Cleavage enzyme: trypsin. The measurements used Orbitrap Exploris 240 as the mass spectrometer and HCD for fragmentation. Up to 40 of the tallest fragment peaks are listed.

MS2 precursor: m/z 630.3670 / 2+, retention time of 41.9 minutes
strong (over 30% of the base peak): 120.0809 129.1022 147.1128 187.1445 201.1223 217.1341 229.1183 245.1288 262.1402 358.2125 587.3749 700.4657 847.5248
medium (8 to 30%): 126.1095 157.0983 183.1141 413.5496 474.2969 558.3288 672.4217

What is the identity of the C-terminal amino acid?
Lysine, i.e. K.

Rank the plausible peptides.
LDSPFILLVDK - 99%

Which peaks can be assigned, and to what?
120.0809  Imm-F
129.1022  y1-H2O
147.1128  y1
201.1223  a2
217.1341  internal PF-CO
229.1183  b2
245.1288  internal PF
262.1402  y2
358.2125  internal PFI
474.2969  y4
587.3749  y5
700.4657  y6
847.5248  y7